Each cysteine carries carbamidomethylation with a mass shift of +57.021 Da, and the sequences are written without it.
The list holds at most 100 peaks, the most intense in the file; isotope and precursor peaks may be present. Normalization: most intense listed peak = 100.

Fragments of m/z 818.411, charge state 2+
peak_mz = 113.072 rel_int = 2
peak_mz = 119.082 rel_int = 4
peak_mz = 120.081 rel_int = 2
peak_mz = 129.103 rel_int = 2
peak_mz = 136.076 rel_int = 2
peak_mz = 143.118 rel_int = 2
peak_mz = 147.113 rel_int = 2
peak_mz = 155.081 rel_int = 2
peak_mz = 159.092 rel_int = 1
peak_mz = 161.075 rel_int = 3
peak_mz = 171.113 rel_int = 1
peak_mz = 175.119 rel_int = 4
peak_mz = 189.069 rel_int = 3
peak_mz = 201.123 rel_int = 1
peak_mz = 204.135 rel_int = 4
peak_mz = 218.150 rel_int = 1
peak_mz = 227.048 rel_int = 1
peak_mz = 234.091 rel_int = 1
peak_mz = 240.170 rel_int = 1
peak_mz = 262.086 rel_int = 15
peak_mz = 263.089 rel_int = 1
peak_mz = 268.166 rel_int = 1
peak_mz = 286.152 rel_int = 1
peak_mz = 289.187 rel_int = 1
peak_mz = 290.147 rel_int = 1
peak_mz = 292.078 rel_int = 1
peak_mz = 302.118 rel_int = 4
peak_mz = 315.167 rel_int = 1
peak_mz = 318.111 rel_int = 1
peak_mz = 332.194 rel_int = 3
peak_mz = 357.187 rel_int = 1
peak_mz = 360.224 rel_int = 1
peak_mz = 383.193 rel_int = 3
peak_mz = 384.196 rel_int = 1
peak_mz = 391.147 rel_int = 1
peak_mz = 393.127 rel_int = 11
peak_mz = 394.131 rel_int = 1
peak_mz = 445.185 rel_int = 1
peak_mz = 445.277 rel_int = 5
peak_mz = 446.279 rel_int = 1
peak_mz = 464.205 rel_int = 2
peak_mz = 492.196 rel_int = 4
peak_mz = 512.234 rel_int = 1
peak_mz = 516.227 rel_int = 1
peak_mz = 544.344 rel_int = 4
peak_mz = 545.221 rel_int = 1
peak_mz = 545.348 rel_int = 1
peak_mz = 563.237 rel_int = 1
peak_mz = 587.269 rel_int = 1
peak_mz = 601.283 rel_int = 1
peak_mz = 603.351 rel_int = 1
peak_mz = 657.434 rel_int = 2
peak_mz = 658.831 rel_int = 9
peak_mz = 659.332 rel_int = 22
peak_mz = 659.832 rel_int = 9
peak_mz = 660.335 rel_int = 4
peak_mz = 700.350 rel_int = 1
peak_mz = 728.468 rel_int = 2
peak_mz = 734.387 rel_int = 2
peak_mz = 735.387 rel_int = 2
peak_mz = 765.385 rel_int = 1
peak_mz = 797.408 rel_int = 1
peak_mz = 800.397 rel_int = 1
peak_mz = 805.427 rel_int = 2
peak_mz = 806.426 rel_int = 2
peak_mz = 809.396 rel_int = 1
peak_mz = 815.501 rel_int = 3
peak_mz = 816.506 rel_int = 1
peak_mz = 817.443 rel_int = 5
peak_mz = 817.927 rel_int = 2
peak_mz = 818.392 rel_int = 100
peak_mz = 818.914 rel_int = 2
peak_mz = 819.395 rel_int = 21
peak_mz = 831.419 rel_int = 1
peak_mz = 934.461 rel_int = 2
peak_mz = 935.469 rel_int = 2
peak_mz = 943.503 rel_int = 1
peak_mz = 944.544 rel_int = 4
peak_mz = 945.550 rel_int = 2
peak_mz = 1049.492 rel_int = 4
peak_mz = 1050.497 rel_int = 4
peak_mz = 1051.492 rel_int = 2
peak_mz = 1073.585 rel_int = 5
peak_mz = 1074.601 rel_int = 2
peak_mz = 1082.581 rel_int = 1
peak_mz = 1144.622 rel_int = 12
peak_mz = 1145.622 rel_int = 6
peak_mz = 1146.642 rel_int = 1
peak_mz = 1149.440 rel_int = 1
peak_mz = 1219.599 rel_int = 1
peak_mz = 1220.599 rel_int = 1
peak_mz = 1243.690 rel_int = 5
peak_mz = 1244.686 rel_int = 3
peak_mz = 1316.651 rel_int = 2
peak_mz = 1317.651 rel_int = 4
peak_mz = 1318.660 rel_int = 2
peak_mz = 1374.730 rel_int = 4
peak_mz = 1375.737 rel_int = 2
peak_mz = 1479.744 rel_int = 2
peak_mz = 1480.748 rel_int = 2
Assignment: TCMVAEESAIVLQGK
Confidence: 0.99
Modifications: only the fixed ones | Molecular formula: C68H118N18O24S2 | Theoretical neutral mass: 1634.8008 Da | Intensity explained: 30% | Measured neutral mass: 1634.807 Da | Cleavage: one end was not made by the enzyme | Order not fixed by the main ion series: T1-C2
Fragment ions:
m/z 129.103: y1-H2O
m/z 143.118: int VA-CO
m/z 147.113: y1
m/z 171.113: int VA
m/z 204.135: y2
m/z 234.091: a2
m/z 262.086: b2
m/z 263.089: b2 isotope
m/z 292.078: int CM
m/z 315.167: y3-NH3
m/z 332.194: y3
m/z 391.147: int CMV
m/z 393.127: b3
m/z 394.131: b3 isotope
m/z 445.277: y4
m/z 446.279: y4 isotope
m/z 492.196: b4
m/z 544.344: y5
m/z 545.221: b5-H2O
m/z 545.348: y5 isotope
m/z 563.237: b5
m/z 657.434: y6
m/z 728.468: y7
m/z 809.396: parent-H2O++
m/z 815.501: y8
m/z 816.506: y8 isotope
m/z 944.544: y9
m/z 945.550: y9 isotope
m/z 1073.585: y10
m/z 1144.622: y11
m/z 1145.622: y11 isotope
m/z 1243.690: y12
m/z 1244.686: y12 isotope
m/z 1374.730: y13
m/z 1375.737: y13 isotope

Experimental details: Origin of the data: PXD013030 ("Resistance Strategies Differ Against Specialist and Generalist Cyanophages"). Recorded for this sample: organism: Synechococcus; treatment: cyanophage infection. Proteins were digested with trypsin. Setup: Q Exactive, HCD.